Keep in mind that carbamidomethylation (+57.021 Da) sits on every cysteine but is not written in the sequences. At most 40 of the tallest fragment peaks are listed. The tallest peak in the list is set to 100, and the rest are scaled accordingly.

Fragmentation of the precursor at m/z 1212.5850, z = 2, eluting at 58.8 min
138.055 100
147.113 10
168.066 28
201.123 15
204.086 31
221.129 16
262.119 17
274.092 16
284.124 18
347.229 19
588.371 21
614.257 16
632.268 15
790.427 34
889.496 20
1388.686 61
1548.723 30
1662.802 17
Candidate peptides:
- EATFNSLLCPSDAEVSDQLSLK: 90%
PTMs: only the fixed ones
Chemical formula: C103H166N26O39S
Calculated mass: 2423.1526 Da
Bonds covered: 7 of 21
Taxon: Equus caballus
Neutral mass: 2423.155 Da
Residues the ladder does not order: E1-L8, P10-E14, S16-D17, Q18-L19, S20-L21
Fragment annotation: 147.113 y1, 201.123 int(SL), 262.119 int(FN), 284.124 b3-H2O, 347.229 y3, 588.371 y5, 632.268 b6-H2O, 790.427 y7, 889.496 y8, 1388.686 y13, 1548.723 y14

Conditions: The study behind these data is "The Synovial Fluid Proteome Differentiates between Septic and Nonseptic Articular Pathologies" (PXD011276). Organism of origin: Equus caballus. Sample details: material: synovial fluid; health: osteochondrosis; extract: ProteoMiner low-abundance protein enrichment, on-bead tryptic digest. Enzymatic digestion was performed using trypsin. Instrument used: Q Exactive.